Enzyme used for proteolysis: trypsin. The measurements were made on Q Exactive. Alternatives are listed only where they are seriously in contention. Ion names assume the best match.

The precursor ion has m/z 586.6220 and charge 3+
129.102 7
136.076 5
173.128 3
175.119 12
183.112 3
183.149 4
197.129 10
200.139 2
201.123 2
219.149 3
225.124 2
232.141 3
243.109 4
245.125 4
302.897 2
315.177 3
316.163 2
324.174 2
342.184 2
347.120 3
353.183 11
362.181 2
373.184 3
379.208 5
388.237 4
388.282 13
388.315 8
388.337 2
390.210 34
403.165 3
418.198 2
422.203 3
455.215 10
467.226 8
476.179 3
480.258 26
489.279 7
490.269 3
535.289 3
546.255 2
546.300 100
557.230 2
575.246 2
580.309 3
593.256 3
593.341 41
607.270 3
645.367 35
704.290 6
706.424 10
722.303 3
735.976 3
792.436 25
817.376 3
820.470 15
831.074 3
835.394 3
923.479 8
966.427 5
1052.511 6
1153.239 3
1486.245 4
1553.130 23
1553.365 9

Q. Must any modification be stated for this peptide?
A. None to report.

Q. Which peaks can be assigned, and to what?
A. y1 = 175.119, y4 = 390.210, y5 = 489.279, y6 = 546.300, y7 = 645.367, y8 = 792.436, y9 = 923.479, y10 = 1052.511, b2 = 201.123, b6 = 607.270, b8 = 835.394, b9 = 966.427, y2-NH3 = 245.125, y3-H2O = 315.177, y3-NH3 = 316.163, y4-NH3 = 373.184, b2-H2O = 183.112, b8-H2O = 817.376, a2 = 173.128, int. SGSD = 347.120

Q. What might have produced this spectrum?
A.
1. ISGSDFVEMFVGVGASR [99%]

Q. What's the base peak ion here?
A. m/z 546.300 is y6: the last 6 residues (GVGASR), charge 1+.